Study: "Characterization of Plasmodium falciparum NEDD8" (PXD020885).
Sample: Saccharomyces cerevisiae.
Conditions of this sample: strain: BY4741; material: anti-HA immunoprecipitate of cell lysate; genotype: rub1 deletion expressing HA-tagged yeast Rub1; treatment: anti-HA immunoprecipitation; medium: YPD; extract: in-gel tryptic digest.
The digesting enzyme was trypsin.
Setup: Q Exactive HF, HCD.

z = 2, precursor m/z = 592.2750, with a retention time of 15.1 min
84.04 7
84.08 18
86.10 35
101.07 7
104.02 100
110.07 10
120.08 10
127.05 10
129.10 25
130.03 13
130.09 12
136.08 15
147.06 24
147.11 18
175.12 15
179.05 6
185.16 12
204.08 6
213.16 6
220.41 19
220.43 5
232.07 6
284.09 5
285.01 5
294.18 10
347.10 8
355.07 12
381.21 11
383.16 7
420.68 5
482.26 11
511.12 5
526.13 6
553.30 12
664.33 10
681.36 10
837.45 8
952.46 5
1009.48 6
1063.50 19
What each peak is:
mz,ion
84.04,imm Q-NH3
84.08,imm K-NH3
101.07,imm Q
120.08,imm F
129.10,y(1)-H2O
130.09,y(1)-NH3
147.06,a(1)
147.11,y(1)
204.08,a(2)
232.07,b(2)
294.18,y(2)
347.10,b(3)
381.21,y(3)
482.26,y(4)
553.30,y(5)
664.33,y(6)-NH3
681.36,y(6)
837.45,y(8)
952.46,y(9)
Rank 1: C(+71.04)GDGVQATSFK [0.75]
Measured neutral mass: 1182.535 Da